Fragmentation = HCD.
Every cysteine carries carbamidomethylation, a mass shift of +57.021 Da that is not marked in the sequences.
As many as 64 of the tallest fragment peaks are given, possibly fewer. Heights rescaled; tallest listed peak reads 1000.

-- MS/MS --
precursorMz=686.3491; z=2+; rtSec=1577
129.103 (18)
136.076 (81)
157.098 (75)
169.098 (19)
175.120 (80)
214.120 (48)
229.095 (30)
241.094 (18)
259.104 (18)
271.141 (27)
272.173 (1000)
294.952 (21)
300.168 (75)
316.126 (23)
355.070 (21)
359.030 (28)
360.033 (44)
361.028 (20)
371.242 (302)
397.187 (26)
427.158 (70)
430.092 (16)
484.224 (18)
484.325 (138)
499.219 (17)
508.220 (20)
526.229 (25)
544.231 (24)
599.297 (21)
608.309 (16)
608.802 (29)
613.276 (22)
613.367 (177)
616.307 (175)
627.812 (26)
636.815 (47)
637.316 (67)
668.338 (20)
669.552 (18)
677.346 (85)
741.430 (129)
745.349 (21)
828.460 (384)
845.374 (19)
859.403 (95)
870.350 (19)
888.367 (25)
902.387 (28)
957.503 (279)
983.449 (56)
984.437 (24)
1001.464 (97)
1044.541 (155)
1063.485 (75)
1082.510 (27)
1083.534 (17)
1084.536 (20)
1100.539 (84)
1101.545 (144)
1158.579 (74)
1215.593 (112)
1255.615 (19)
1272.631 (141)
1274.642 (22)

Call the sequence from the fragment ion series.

From precursor m/z 686.3491 and charge 2+, the neutral mass comes to 1370.684 Da.

y ladder, read from the C-terminal end, beginning with water plus a proton (19.018):
y1 175.120: +156.102 = R
y2 272.173: +97.053 = P
y3 371.242: +99.069 = V
y4 484.325: +113.083 = L/I
y5 613.367: +129.042 = E
y6 741.430: +128.063 = Q
y7 828.460: +87.030 = S
y8 957.503: +129.043 = E
y9 1044.541: +87.038 = S
y10 1101.545: +57.004 = G
y11 1158.579: +57.034 = G
y12 1215.593: +57.014 = G
y13 1272.631: +57.038 = G
Delta (MH+ - last y): 99.06 = V

The b ladder begins at 1.007 (a proton) and is read from the N-terminus:
b(n) 157.098: +156.091 = a gap consistent with R, or G + V
b(n) 214.120: +57.022 = G
b(n) 271.141: +57.021 = G
b(n) 544.231: +273.090 = an open gap
b(n) 888.367: +344.136 = an open gap
b(n) 1001.464: +113.097 = L/I
b(n) 1100.539: +99.075 = V
Going from the last b ion to the whole peptide (MH+ minus water): 253.14 = a gap consistent with P + R

matched_peptide = VGGGGSESQELVPR; calculated_mass = 1370.679 Da. The mass differences alone cannot distinguish L from I.

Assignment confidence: almost certain, 99%
Assigned peaks: y2 (272.173), y7 (828.460), y3 (371.242), y8 (957.503), y5 (613.367), y9 (1044.541), y10 (1101.545), y13 (1272.631), y4 (484.325), y6 (741.430), y12 (1215.593), b11 (1001.464), precursor-H2O++ (677.346), b12 (1100.539), y1 (175.120), b2 (157.098), y11 (1158.579), y13++ iso1 (637.316), b11-H2O (983.449), b3 (214.120), y13++ (636.815), int. GGGG (229.095), b12-H2O (1082.510), b4 (271.141), b6-H2O (397.187), y13-H2O++ (627.812), b10 (888.367), b7-H2O (526.229), b11-NH3 (984.437), b7 (544.231), y12-H2O++ (599.297), y10-NH3 (1084.536), y13-NH3 (1255.615), b10-H2O (870.350), int. GGGS (259.104), a2 (129.103), y10-H2O (1083.534), y12++ (608.309)